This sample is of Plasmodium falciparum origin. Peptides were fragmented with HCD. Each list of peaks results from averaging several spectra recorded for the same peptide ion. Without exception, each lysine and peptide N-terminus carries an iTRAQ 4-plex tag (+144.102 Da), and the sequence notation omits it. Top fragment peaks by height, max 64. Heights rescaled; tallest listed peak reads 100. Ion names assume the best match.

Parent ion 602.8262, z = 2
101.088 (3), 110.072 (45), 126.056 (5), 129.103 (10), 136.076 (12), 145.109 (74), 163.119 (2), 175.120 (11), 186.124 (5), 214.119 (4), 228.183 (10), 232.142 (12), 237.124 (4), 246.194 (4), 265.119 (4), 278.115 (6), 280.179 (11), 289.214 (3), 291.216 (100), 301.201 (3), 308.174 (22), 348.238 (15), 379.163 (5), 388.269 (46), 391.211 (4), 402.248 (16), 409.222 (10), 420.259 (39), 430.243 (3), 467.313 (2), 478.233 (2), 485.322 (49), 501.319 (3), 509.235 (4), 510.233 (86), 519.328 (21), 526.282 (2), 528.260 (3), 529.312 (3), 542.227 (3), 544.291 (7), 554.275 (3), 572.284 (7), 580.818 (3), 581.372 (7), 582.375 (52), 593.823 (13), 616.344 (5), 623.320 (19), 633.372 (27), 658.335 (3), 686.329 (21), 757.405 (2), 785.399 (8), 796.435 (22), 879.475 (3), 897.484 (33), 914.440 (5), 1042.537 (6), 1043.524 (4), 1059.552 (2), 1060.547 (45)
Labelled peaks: 136.076 [Imm-Y] | 145.109 [tag ion] | 186.124 [NV-CO internal] | 214.119 [NV internal] | 237.124 [TY-CO internal] | 265.119 [TY internal] | 278.115 [YN internal] | 280.179 [a1] | 291.216 [y1] | 308.174 [b1] | 379.163 [TYN internal] | 391.211 [b2-H2O] | 402.248 [y2-H2O] | 409.222 [b2] | 420.259 [y2] | 478.233 [TYNV internal] | 501.319 [y3-H2O] | 519.328 [y3] | 544.291 [a3] | 554.275 [b3-H2O] | 572.284 [b3] | 593.823 [prec-H2O 2+] | 616.344 [y4-NH3] | 633.372 [y4] | 658.335 [a4] | 686.329 [b4] | 757.405 [a5] | 785.399 [b5] | 796.435 [y5] | 879.475 [y6-H2O] | 897.484 [y6] | 914.440 [b6]
Likeliest peptide: YTYNVEK (0.99)
Formula: C50[13C]6H85N11[15N]2O16
Calculated monoisotopic mass: 1203.6379 Da
Explained intensity: 52%
Backbone bonds with an ion: 6 of 6
Order not shown by the fragments: none